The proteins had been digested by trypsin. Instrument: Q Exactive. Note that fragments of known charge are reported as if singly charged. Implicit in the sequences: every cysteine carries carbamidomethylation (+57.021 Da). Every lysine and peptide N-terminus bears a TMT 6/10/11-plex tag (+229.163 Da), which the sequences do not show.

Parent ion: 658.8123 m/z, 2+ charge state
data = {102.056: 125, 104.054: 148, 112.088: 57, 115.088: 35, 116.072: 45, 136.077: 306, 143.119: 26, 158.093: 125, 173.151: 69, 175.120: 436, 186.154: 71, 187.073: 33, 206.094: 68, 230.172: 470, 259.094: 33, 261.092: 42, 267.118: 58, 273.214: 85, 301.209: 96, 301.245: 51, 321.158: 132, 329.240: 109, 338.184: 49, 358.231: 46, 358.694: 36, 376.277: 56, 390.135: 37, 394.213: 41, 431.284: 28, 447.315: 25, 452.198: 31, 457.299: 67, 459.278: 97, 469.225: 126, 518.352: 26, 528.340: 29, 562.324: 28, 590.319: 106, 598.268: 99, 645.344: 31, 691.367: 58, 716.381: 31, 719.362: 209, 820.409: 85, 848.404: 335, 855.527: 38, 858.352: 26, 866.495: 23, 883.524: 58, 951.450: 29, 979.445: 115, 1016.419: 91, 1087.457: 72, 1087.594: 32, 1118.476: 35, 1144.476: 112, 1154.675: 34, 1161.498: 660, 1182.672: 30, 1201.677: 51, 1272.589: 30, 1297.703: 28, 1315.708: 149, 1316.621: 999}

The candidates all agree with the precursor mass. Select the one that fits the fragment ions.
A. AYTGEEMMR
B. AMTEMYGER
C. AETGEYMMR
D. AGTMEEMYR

Select D (AGTMEEMYR).

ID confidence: 0.99
Labelled peaks: 1316.621 precursor, 230.172 intact tag, 175.120 y1, 848.404 b6, 136.077 immonium Y, 719.362 b5, 104.054 immonium M, 321.158 y2-NH3, 469.225 y3, 102.056 immonium E, 158.093 y1-NH3, 979.445 b7, 590.319 b4, 598.268 y4, 459.278 b3, 301.209 b1, 1016.419 y8, 273.214 a1, 820.409 a6, 691.367 a5, 112.088 immonium R-NH3, 338.184 y2, 358.231 b2, 390.135 internal MEE, 452.198 y3-NH3, 951.450 a7, 431.284 a3, 562.324 a4, 858.352 y6